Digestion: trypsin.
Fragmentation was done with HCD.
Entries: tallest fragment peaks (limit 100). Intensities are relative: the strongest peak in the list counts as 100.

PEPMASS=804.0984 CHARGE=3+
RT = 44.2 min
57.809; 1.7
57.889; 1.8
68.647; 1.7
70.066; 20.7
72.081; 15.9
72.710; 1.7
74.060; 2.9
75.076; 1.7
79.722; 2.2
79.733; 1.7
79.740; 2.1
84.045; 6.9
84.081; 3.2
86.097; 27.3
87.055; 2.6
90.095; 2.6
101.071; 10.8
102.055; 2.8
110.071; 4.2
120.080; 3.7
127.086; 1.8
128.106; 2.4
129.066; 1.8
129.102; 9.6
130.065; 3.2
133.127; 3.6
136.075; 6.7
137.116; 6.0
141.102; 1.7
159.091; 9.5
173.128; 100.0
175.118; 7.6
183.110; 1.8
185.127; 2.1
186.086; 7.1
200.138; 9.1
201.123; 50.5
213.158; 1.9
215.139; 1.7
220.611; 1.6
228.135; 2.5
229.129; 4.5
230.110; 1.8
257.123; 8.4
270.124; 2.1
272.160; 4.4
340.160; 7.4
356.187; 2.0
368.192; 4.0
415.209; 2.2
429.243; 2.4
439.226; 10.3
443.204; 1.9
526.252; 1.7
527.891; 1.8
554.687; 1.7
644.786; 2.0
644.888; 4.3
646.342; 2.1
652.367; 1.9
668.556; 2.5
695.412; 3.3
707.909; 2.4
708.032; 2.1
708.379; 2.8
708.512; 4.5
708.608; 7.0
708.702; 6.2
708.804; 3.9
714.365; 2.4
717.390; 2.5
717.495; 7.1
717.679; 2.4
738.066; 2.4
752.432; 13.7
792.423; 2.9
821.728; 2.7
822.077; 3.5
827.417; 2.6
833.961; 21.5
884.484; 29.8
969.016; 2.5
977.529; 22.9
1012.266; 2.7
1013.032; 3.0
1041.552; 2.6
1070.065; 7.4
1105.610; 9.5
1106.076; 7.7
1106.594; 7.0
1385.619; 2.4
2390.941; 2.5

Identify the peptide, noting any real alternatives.
1. TVAGGAWTYNTTSAVTVKSAIRR (confident, 99%)

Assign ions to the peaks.
72.081 Imm-V
74.060 a1
84.081 Imm-K-NH3
86.097 Imm-L/I
87.055 Imm-N
101.071 int. AG-CO
129.066 int. AG
136.075 Imm-Y
159.091 Imm-W
173.128 a2
175.118 y1
183.110 b2-H2O
185.127 int. AI
186.086 int. AGG
201.123 b2
228.135 int. VAG
257.123 int. AGGA
272.160 b3
368.192 b5-H2O
439.226 b6-H2O
644.888 y12++
695.412 y13++
752.432 y14++
833.961 y15++
884.484 y16++
969.016 y17-NH3++
977.529 y17++
1013.032 y18++
1041.552 y19++
1070.065 y20++

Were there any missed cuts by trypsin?
Number missed: 2, directly after K18 and R22.

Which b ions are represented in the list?
b2 and b3.